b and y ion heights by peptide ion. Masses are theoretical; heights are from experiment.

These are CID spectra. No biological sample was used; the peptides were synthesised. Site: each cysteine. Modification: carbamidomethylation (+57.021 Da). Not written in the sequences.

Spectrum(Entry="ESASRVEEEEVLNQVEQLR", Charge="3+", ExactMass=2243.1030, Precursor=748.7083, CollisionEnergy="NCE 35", data=[
    (266.130, 1, "b5^2"),
    (288.119, 15, "b3"),
    (288.203, 15, "y2"),
    (386.719, 2, "y6^2"),
    (416.262, 29, "y3"),
    (443.741, 8, "y7^2"),
    (444.707, 1, "b8^2"),
    (500.283, 10, "y8^2"),
    (509.228, 1, "b9^2"),
    (531.252, 1, "b5"),
    (545.304, 73, "y4"),
    (549.817, 4, "y9^2"),
    (573.749, 22, "b10^2"),
    (614.338, 11, "y10^2"),
    (623.283, 47, "b11^2"),
    (630.321, 7, "b6"),
    (644.373, 40, "y5"),
    (678.859, 2, "y11^2"),
    (679.825, 31, "b12^2"),
    (736.847, 31, "b13^2"),
    (743.381, 1, "y12^2"),
    (759.363, 3, "b7"),
    (772.431, 18, "y6"),
    (800.876, 59, "b14^2"),
    (850.410, 66, "b15^2"),
    (886.474, 41, "y7"),
    (888.406, 7, "b8"),
    (914.932, 39, "b16^2"),
    (978.961, 46, "b17^2"),
    (979.003, 46, "y16^2"),
    (999.558, 17, "y8"),
    (1014.521, 1, "y17^2"),
    (1035.503, 100, "b18^2"),
    (1098.627, 3, "y9"),
    (1146.491, 6, "b10"),
    (1227.669, 4, "y10"),
    (1245.559, 12, "b11"),
    (1358.643, 6, "b12"),
    (1472.686, 1, "b13"),
    (1600.745, 1, "b14"),
    (1614.797, 1, "y13")
])

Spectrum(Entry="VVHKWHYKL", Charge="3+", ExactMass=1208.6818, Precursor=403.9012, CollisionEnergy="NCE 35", data=[
    (132.102, 1, "y1"),
    (199.144, 7, "b2"),
    (232.653, 1, "b4^2"),
    (260.197, 1, "y2"),
    (280.663, 1, "y4^2"),
    (325.692, 3, "b5^2"),
    (336.203, 3, "b3"),
    (373.703, 2, "y5^2"),
    (394.222, 4, "b6^2"),
    (423.260, 2, "y3"),
    (437.750, 7, "y6^2"),
    (464.298, 1, "b4"),
    (475.753, 1, "b7^2"),
    (506.280, 100, "y7^2"),
    (539.801, 4, "b8^2"),
    (555.814, 17, "y8^2"),
    (560.319, 2, "y4"),
    (650.377, 1, "b5"),
    (746.398, 3, "y5"),
    (787.436, 1, "b6"),
    (874.493, 1, "y6"),
    (950.500, 1, "b7")
])

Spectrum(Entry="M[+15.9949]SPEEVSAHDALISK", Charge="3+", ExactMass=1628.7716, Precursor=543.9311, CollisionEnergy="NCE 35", data=[
    (174.118, 1, "y3^2"),
    (234.145, 1, "y2"),
    (235.075, 7, "b2"),
    (266.179, 1, "y5^2"),
    (332.127, 1, "b3"),
    (347.229, 1, "y3"),
    (392.222, 2, "y7^2"),
    (427.740, 1, "y8^2"),
    (460.313, 1, "y4"),
    (461.170, 1, "b4"),
    (471.256, 4, "y9^2"),
    (492.708, 1, "b9^2"),
    (520.790, 7, "y10^2"),
    (531.350, 4, "y5"),
    (550.222, 1, "b10^2"),
    (585.312, 4, "y11^2"),
    (585.740, 4, "b11^2"),
    (590.213, 1, "b5"),
    (642.282, 1, "b12^2"),
    (646.377, 2, "y6"),
    (649.833, 4, "y12^2"),
    (698.359, 100, "y13^2"),
    (698.824, 100, "b13^2"),
    (741.875, 8, "y14^2"),
    (742.340, 8, "b14^2"),
    (776.313, 1, "b7"),
    (783.436, 2, "y7"),
    (847.350, 1, "b8"),
    (854.473, 1, "y8"),
    (941.505, 1, "y9"),
    (984.409, 1, "b9"),
    (1040.573, 1, "y10"),
    (1169.616, 1, "y11"),
    (1170.473, 1, "b11"),
    (1283.557, 1, "b12"),
    (1298.659, 1, "y12")
])

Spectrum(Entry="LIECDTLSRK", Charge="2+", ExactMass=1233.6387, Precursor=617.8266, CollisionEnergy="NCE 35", data=[
    (227.175, 20, "b2"),
    (303.214, 10, "y2"),
    (356.218, 13, "b3"),
    (360.206, 3, "y6^2"),
    (390.246, 23, "y3"),
    (440.221, 20, "y7^2"),
    (503.330, 37, "y4"),
    (504.743, 100, "y8^2"),
    (516.249, 5, "b4"),
    (544.774, 3, "b9^2"),
    (561.285, 46, "y9^2"),
    (604.378, 56, "y5"),
    (631.276, 13, "b5"),
    (719.405, 29, "y6"),
    (732.323, 8, "b6"),
    (845.407, 3, "b7"),
    (879.435, 59, "y7"),
    (932.439, 2, "b8"),
    (1008.478, 93, "y8"),
    (1088.541, 21, "b9"),
    (1121.562, 1, "y9")
])

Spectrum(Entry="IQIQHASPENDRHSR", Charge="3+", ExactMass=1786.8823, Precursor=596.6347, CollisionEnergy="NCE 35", data=[
    (175.119, 1, "y1"),
    (200.109, 1, "y3^2"),
    (242.150, 26, "b2"),
    (262.151, 2, "y2"),
    (278.159, 9, "y4^2"),
    (346.198, 1, "b6^2"),
    (355.234, 8, "b3"),
    (389.714, 2, "b7^2"),
    (392.694, 10, "y6^2"),
    (399.210, 4, "y3"),
    (438.240, 1, "b8^2"),
    (457.215, 2, "y7^2"),
    (483.293, 6, "b4"),
    (502.762, 12, "b9^2"),
    (505.742, 14, "y8^2"),
    (549.258, 31, "y9^2"),
    (555.311, 12, "y4"),
    (584.776, 82, "y10^2"),
    (617.297, 1, "b11^2"),
    (620.352, 7, "b5"),
    (653.306, 84, "y11^2"),
    (670.338, 1, "y5"),
    (691.389, 9, "b6"),
    (695.347, 2, "b12^2"),
    (717.335, 52, "y12^2"),
    (773.877, 100, "y13^2"),
    (778.421, 5, "b7"),
    (784.381, 3, "y6"),
    (807.393, 2, "b14^2"),
    (837.906, 7, "y14^2"),
    (875.473, 2, "b8"),
    (913.423, 1, "y7"),
    (1004.516, 4, "b9"),
    (1010.476, 1, "y8"),
    (1097.508, 1, "y9"),
    (1168.545, 1, "y10"),
    (1233.586, 3, "b11")
])

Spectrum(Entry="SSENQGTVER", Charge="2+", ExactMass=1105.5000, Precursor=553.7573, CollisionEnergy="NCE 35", data=[
    (175.071, 15, "b2"),
    (175.119, 15, "y1"),
    (304.114, 57, "b3"),
    (304.162, 57, "y2"),
    (345.182, 2, "y6^2"),
    (402.204, 8, "y7^2"),
    (403.230, 51, "y3"),
    (418.157, 19, "b4"),
    (466.725, 46, "y8^2"),
    (504.278, 25, "y4"),
    (510.241, 28, "y9^2"),
    (546.215, 55, "b5"),
    (561.299, 100, "y5"),
    (603.237, 15, "b6"),
    (689.358, 41, "y6"),
    (704.285, 21, "b7"),
    (803.353, 64, "b8"),
    (803.401, 64, "y7"),
    (932.396, 31, "b9"),
    (932.443, 31, "y8")
])

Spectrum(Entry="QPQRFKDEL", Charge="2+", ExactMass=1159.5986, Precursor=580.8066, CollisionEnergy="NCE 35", data=[
    (226.119, 6, "b2"),
    (261.145, 63, "y2"),
    (326.171, 2, "y5^2"),
    (329.177, 4, "b5^2"),
    (354.177, 13, "b3"),
    (376.171, 73, "y3"),
    (393.224, 15, "b6^2"),
    (450.738, 27, "b7^2"),
    (468.251, 44, "y7^2"),
    (504.266, 28, "y4"),
    (510.278, 39, "b4"),
    (515.259, 100, "b8^2"),
    (516.777, 63, "y8^2"),
    (651.335, 21, "y5"),
    (657.347, 46, "b5"),
    (785.442, 40, "b6"),
    (807.436, 12, "y6"),
    (900.469, 62, "b7"),
    (935.495, 18, "y7"),
    (1029.511, 2, "b8"),
    (1032.547, 1, "y8")
])

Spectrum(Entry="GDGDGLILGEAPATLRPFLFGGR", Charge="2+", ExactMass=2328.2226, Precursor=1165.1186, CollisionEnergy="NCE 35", data=[
    (436.230, 1, "y4"),
    (515.210, 1, "b6"),
    (549.314, 1, "y5"),
    (666.383, 2, "y12^2"),
    (696.383, 1, "y6"),
    (701.901, 10, "y13^2"),
    (741.378, 1, "b8"),
    (766.423, 1, "y14^2"),
    (793.436, 7, "y7"),
    (794.933, 2, "y15^2"),
    (798.399, 1, "b9"),
    (851.475, 2, "y16^2"),
    (908.017, 1, "y17^2"),
    (927.442, 1, "b10"),
    (949.537, 1, "y8"),
    (964.559, 1, "y18^2"),
    (993.070, 100, "y19^2"),
    (998.479, 1, "b11"),
    (1021.041, 1, "b20^2"),
    (1049.552, 1, "b21^2"),
    (1050.584, 2, "y20^2"),
    (1062.621, 1, "y9"),
    (1078.063, 1, "b22^2"),
    (1079.094, 18, "y21^2"),
    (1095.532, 1, "b12"),
    (1136.608, 1, "y22^2"),
    (1234.705, 1, "y11"),
    (1331.758, 2, "y12"),
    (1380.701, 1, "b15"),
    (1402.795, 4, "y13"),
    (1531.838, 1, "y14"),
    (1536.802, 4, "b16"),
    (1588.859, 1, "y15"),
    (1633.854, 1, "b17"),
    (1701.943, 1, "y16"),
    (1780.923, 1, "b18"),
    (1894.007, 1, "b19")
])

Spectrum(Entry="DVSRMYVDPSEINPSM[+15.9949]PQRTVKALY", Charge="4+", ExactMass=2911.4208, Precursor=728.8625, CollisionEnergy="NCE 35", data=[
    (215.103, 1, "b2"),
    (229.622, 1, "b4^2"),
    (284.176, 1, "y7^3"),
    (295.142, 1, "b5^2"),
    (295.165, 1, "y2"),
    (297.186, 1, "y5^2"),
    (302.135, 1, "b3"),
    (326.863, 1, "y8^3"),
    (359.213, 1, "y9^3"),
    (366.202, 1, "y3"),
    (376.673, 1, "b6^2"),
    (408.225, 1, "y10^3"),
    (426.208, 2, "b7^2"),
    (437.236, 1, "y11^3"),
    (458.236, 1, "b4"),
    (469.587, 6, "y12^3"),
    (483.721, 3, "b8^2"),
    (489.790, 1, "y8^2"),
    (494.297, 1, "y4"),
    (507.601, 2, "y13^3"),
    (532.247, 2, "b9^2"),
    (538.317, 2, "y9^2"),
    (545.296, 5, "y14^3"),
    (575.763, 2, "b10^2"),
    (588.310, 2, "y15^3"),
    (589.276, 3, "b5"),
    (593.366, 1, "y5"),
    (611.834, 2, "y10^2"),
    (617.321, 2, "y16^3"),
    (640.285, 18, "b11^2"),
    (649.672, 15, "y17^3"),
    (655.350, 4, "y11^2"),
    (688.014, 10, "y18^3"),
    (694.413, 2, "y6"),
    (696.827, 32, "b12^2"),
    (703.877, 100, "y12^2"),
    (740.346, 1, "b19^3"),
    (752.340, 8, "b6"),
    (753.848, 14, "b13^2"),
    (760.898, 64, "y13^2"),
    (775.391, 1, "y20^3"),
    (802.375, 2, "b14^2"),
    (807.051, 1, "b21^3"),
    (817.440, 22, "y14^2"),
    (850.515, 2, "y7"),
    (851.408, 17, "b7"),
    (871.105, 1, "y22^3"),
    (873.428, 3, "b23^3"),
    (881.961, 7, "y15^2"),
    (919.408, 2, "b16^2"),
    (925.477, 3, "y16^2"),
    (966.435, 23, "b8"),
    (974.004, 10, "y17^2"),
    (978.573, 1, "y8"),
    (1031.517, 3, "y18^2"),
    (1031.964, 3, "b18^2"),
    (1063.488, 1, "b9"),
    (1075.626, 1, "y9"),
    (1150.520, 1, "b10"),
    (1160.538, 1, "b20^2"),
    (1162.583, 1, "y20^2"),
    (1210.073, 1, "b21^2"),
    (1222.661, 1, "y10"),
    (1279.562, 7, "b11"),
    (1309.639, 1, "b23^2"),
    (1309.693, 1, "y11"),
    (1349.670, 1, "y23^2"),
    (1392.646, 1, "b12"),
    (1406.746, 1, "y12"),
    (1506.689, 1, "b13")
])

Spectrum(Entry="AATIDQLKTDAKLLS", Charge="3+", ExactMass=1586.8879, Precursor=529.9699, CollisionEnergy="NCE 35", data=[
    (219.134, 2, "y2"),
    (230.660, 1, "y4^2"),
    (244.129, 4, "b3"),
    (266.179, 1, "y5^2"),
    (323.692, 1, "y6^2"),
    (332.218, 1, "y3"),
    (357.213, 3, "b4"),
    (374.216, 9, "y7^2"),
    (421.243, 3, "b8^2"),
    (438.263, 10, "y8^2"),
    (460.313, 2, "y4"),
    (472.240, 3, "b5"),
    (494.806, 7, "y9^2"),
    (529.280, 1, "b10^2"),
    (531.350, 5, "y5"),
    (558.835, 10, "y10^2"),
    (600.299, 1, "b6"),
    (616.348, 72, "y11^2"),
    (628.846, 1, "b12^2"),
    (646.377, 7, "y6"),
    (672.890, 45, "y12^2"),
    (685.388, 1, "b13^2"),
    (713.383, 3, "b7"),
    (723.414, 100, "y13^2"),
    (741.930, 16, "b14^2"),
    (747.425, 20, "y7"),
    (758.933, 3, "y14^2"),
    (841.478, 2, "b8"),
    (875.520, 1, "y8"),
    (942.525, 1, "b9"),
    (988.604, 1, "y9"),
    (1057.552, 1, "b10"),
    (1116.662, 1, "y10"),
    (1128.589, 1, "b11"),
    (1231.689, 1, "y11"),
    (1344.773, 1, "y12")
])

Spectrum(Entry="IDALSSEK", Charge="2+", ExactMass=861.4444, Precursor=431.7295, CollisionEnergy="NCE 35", data=[
    (147.113, 1, "y1"),
    (229.118, 44, "b2"),
    (276.155, 1, "y2"),
    (282.155, 1, "y5^2"),
    (300.155, 14, "b3"),
    (317.674, 1, "y6^2"),
    (363.187, 5, "y3"),
    (375.187, 1, "y7^2"),
    (413.239, 52, "b4"),
    (450.219, 33, "y4"),
    (500.271, 2, "b5"),
    (563.304, 18, "y5"),
    (587.304, 1, "b6"),
    (634.341, 100, "y6"),
    (716.346, 1, "b7"),
    (749.368, 36, "y7")
])

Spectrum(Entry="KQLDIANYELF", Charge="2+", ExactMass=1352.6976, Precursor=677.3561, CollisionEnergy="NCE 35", data=[
    (257.161, 1, "b2"),
    (279.170, 16, "y2"),
    (335.200, 1, "b6^2"),
    (370.245, 4, "b3"),
    (392.222, 1, "b7^2"),
    (408.213, 3, "y3"),
    (473.753, 4, "b8^2"),
    (485.272, 6, "b4"),
    (538.275, 39, "b9^2"),
    (571.276, 8, "y4"),
    (594.817, 100, "b10^2"),
    (598.356, 27, "b5"),
    (669.393, 11, "b6"),
    (685.319, 1, "y5"),
    (756.356, 12, "y6"),
    (783.436, 15, "b7"),
    (869.440, 3, "y7"),
    (946.499, 12, "b8"),
    (984.467, 2, "y8"),
    (1075.542, 53, "b9"),
    (1097.551, 1, "y9"),
    (1188.626, 16, "b10")
])

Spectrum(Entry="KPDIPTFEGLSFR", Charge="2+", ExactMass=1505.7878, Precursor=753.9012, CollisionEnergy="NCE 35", data=[
    (226.155, 4, "b2"),
    (322.187, 1, "y2"),
    (341.182, 5, "b3"),
    (400.221, 1, "b7^2"),
    (409.219, 3, "y3"),
    (428.222, 1, "y7^2"),
    (454.266, 19, "b4"),
    (478.745, 1, "y8^2"),
    (493.253, 1, "b9^2"),
    (522.303, 1, "y4"),
    (527.272, 4, "y9^2"),
    (551.319, 1, "b5"),
    (579.325, 9, "y5"),
    (583.814, 2, "y10^2"),
    (593.311, 1, "b11^2"),
    (641.327, 1, "y11^2"),
    (652.366, 1, "b6"),
    (689.854, 11, "y12^2"),
    (708.367, 3, "y6"),
    (799.435, 1, "b7"),
    (855.436, 3, "y7"),
    (928.477, 4, "b8"),
    (956.484, 4, "y8"),
    (985.499, 1, "b9"),
    (1053.536, 100, "y9"),
    (1098.583, 1, "b10"),
    (1166.620, 23, "y10"),
    (1185.615, 1, "b11"),
    (1281.647, 17, "y11"),
    (1332.683, 1, "b12"),
    (1378.700, 11, "y12")
])

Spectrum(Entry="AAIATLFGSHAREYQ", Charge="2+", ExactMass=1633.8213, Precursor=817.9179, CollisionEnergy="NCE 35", data=[
    (256.166, 1, "b3"),
    (310.140, 1, "y2"),
    (327.203, 1, "b4"),
    (428.250, 4, "b5"),
    (439.182, 1, "y3"),
    (474.220, 1, "y8^2"),
    (485.261, 3, "b10^2"),
    (520.780, 1, "b11^2"),
    (541.334, 4, "b6"),
    (547.754, 2, "y9^2"),
    (595.283, 11, "y4"),
    (598.830, 5, "b12^2"),
    (604.296, 3, "y10^2"),
    (654.820, 10, "y11^2"),
    (663.352, 21, "b13^2"),
    (666.321, 11, "y5"),
    (688.403, 11, "b7"),
    (690.339, 9, "y12^2"),
    (744.883, 100, "b14^2"),
    (745.424, 100, "b8"),
    (746.881, 9, "y13^2"),
    (782.399, 7, "y14^2"),
    (803.379, 11, "y6"),
    (832.456, 3, "b9"),
    (890.411, 11, "y7"),
    (947.433, 34, "y8"),
    (969.515, 6, "b10"),
    (1040.552, 8, "b11"),
    (1094.501, 28, "y9"),
    (1196.653, 5, "b12"),
    (1207.585, 8, "y10"),
    (1308.633, 5, "y11"),
    (1325.696, 3, "b13"),
    (1379.670, 3, "y12"),
    (1488.759, 7, "b14")
])